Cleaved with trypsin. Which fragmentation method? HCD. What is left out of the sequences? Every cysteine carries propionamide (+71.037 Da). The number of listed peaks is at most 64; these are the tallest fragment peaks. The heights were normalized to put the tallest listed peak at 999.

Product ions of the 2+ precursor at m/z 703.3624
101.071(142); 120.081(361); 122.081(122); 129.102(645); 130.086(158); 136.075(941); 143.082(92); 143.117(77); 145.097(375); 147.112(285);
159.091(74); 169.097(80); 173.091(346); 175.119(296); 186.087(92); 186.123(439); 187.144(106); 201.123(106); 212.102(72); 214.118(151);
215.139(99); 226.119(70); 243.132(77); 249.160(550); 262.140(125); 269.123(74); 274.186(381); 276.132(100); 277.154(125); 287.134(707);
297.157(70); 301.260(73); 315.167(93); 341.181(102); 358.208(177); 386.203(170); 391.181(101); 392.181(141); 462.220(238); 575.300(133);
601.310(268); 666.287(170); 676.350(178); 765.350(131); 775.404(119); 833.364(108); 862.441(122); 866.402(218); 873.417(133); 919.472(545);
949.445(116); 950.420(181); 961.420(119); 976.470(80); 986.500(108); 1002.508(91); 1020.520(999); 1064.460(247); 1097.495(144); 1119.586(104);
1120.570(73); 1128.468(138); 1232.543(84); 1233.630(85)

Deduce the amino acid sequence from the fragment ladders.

Precursor m/z 703.3624, charge 2+, neutral mass 1404.710 Da.

y ions, from the C-terminus, starting at water plus a proton (19.018):
y1 147.112: +128.094 = K
y2 262.140: +115.028 = D
y3 391.181: +129.041 = E
y4 462.220: +71.039 = A
y5 575.300: +113.080 = L/I
y6 676.350: +101.050 = T
y ion 919.472: +243.122 = a gap, perhaps D + K, or R + S
y ion 1020.520: +101.048 = T
y ion 1119.586: +99.066 = V
y ion 1233.630: +114.044 = N
Subtract the last y ion from the whole peptide (MH+): 172.09 = a gap, perhaps A + T

In the b series, reading runs from the N-terminus and begins at a proton (1.007):
b2 173.091: +172.084 = a gap, perhaps A + T
b3 287.134: +114.043 = N
b4 386.203: +99.069 = V

From these steps alone: (172.084 Da)NVT(243.122 Da)TLAEDK. I and L are not distinguished.

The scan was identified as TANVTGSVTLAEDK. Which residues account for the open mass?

172.084 = TA (calculated 172.085)
243.122 = GSV (calculated 243.122)
Peptide mass: 1404.710 Da (calculated).

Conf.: high, 99%
What each peak is: y10 1020.520, b3 287.134, y1-H2O 129.102, y9 919.472, a2 145.097, b2 173.091, y1 147.112, y4 462.220, y6 676.350, a4 358.208, b4 386.203, y1-NH3 130.086, y5 575.300, y2 262.140, y11 1119.586, y3 391.181, NVT internal 315.167, y10-H2O 1002.508, y12 1233.630, b3-H2O 269.123, NVT-H2O internal 297.157